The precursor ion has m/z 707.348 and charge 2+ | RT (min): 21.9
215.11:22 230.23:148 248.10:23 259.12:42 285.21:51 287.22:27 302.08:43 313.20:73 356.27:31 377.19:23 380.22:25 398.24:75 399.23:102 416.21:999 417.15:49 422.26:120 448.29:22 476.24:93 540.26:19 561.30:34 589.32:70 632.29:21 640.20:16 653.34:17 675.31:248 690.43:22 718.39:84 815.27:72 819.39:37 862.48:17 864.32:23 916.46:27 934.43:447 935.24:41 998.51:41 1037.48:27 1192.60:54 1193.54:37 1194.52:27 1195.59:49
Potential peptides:
1. [TMT6plex]-M[Oxidation]YLETDPSGR (prob. 99%)
PTMs: a TMT 6/10/11-plex tag on the N-terminus and oxidation on M1
Molecular formula: C57[13C]4H97N14[15N]O21S
Calculated mass: 1412.6809 Da
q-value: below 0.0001
Observed mass: 1412.681 Da
Interpreted peaks: 416.21 y4; 399.23 y4-17; 398.24 y4-18; 417.15 y4 M+1; 302.08 y3-17; 998.51 b6; 1037.48 y9; 377.19 b1; 215.11 y2-17; 632.29 y6; 540.26 b2; 653.34 b3

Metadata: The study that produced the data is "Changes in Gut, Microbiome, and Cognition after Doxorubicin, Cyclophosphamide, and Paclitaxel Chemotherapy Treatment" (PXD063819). This sample is of Mus musculus origin. Mice were treated with chemotherapy (doxorubicin, cyclophosphamide and paclitaxel) to relate intestinal inflammation, gut microbiome changes and cognitive changes. Proteins were quantified in one TMT multiplex combining treated and control samples, split into basic-pH super-fractions. The protease used was trypsin. Mass spectrometer used: Orbitrap Eclipse. Fragments were measured at unit resolution, so match them within 0.5 m/z.